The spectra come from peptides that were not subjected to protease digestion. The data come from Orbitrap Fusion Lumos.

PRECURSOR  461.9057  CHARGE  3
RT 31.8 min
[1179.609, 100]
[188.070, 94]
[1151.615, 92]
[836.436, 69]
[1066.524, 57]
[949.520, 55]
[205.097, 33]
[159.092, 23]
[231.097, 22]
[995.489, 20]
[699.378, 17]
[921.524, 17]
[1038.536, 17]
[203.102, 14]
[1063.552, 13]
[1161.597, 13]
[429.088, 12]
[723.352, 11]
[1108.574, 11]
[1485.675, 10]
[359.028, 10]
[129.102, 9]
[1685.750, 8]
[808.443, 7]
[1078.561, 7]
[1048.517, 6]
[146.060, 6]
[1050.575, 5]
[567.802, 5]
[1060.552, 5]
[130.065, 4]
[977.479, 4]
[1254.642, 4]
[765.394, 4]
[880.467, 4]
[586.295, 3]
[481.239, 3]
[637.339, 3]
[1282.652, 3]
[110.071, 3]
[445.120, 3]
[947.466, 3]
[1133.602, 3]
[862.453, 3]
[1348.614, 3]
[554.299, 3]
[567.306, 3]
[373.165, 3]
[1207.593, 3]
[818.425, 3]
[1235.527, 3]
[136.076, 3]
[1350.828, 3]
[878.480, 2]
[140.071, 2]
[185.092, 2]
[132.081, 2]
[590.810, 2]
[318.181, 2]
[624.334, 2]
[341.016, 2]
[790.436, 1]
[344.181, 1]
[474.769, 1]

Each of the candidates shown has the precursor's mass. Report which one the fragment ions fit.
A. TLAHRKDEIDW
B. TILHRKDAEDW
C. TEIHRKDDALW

C = TEIHRKDDALW. Tally of matched b and y ions: 4 for A, 3 for B and 11 for C.

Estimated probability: 0.99
Ions assigned: 110.071 = H immonium, 159.092 = W immonium, 203.102 = a2, 205.097 = y1, 231.097 = b2, 318.181 = y2, 344.181 = b3, 481.239 = b4, 637.339 = b5, 862.453 = b7-H2O, 880.467 = b7, 977.479 = b8-H2O, 995.489 = b8, 1038.536 = a9, 1048.517 = b9-H2O, 1066.524 = b9, 1151.615 = a10, 1161.597 = b10-H2O, 1179.609 = b10, 1282.652 = y10